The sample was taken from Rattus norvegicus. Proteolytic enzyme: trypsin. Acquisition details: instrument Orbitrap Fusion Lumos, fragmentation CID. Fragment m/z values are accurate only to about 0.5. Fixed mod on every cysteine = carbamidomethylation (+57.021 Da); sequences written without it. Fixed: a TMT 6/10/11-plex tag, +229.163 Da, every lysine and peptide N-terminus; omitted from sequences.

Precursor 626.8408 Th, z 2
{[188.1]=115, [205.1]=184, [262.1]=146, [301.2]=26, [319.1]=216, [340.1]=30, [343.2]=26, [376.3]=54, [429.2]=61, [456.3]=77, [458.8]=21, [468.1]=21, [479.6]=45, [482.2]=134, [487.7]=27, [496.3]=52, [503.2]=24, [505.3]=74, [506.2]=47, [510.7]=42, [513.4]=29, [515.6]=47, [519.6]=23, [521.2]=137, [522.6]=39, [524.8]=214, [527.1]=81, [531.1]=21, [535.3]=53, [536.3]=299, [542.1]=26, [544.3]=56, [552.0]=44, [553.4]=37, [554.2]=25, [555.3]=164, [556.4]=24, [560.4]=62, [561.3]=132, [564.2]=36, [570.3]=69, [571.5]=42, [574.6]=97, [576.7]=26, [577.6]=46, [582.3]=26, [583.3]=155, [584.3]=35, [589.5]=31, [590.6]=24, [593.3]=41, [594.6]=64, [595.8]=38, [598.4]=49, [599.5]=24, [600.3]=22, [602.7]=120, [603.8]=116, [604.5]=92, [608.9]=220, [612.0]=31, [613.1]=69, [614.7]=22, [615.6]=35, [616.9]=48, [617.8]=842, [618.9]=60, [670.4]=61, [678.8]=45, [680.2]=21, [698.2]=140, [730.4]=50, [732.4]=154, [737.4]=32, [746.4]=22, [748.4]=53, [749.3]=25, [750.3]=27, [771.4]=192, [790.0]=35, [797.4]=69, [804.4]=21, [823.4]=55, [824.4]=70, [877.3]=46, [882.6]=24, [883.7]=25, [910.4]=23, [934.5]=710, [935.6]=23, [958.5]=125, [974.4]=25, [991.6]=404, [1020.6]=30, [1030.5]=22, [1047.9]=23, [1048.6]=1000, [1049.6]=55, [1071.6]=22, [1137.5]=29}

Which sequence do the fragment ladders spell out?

At charge 2+, a precursor m/z of 626.8408 gives a neutral mass of 1251.667 Da.

y-ion ladder, read starting at the C-terminus, from H2O plus a proton (19.018):
y1 205.1: +186.1 = W
y2 262.1: +57.0 = G
y3 319.1: +57.0 = G
y4 482.2: +163.1 = Y
y5 583.3: +101.1 = T
y6 698.2: +114.9 = D
y7 797.4: +99.2 = V
y8 910.4: +113.0 = L/I
The last y ion falls 342.3 short of MH+, which corresponds to L/I with the terminal +229.16

Starting from a proton (1.007), the b series reads from the N-terminus:
b1 343.2: +342.2 = L/I with the terminal +229.16
b2 456.3: +113.1 = L/I
b3 555.3: +99.0 = V
b4 670.4: +115.1 = D
b5 771.4: +101.0 = T
b6 934.5: +163.1 = Y
b7 991.6: +57.1 = G
b8 1048.6: +57.0 = G
Mass difference, last b ion to MH+ minus H2O: 186.1 = W

The peptide that matches is IIVDTYGGW, with a calculated mass of 1251.670 Da. These steps cannot tell L from I.

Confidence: firm, 99%
Interpreted peaks: y1 = 205.1; y2 = 262.1; y3 = 319.1; y4 = 482.2; y5 = 583.3; y6 = 698.2; y7 = 797.4; y8 = 910.4; b1 = 343.2; b2 = 456.3; b3 = 555.3; b4 = 670.4; b5 = 771.4; b6 = 934.5; b7 = 991.6; b8 = 1048.6; y1-NH3 = 188.1; y6-H2O = 680.2; b8-H2O = 1030.5; precursor-H2O^2 = 617.8; b3 isotope = 556.4; y5 isotope = 584.3; b6 isotope = 935.6; b8 isotope = 1049.6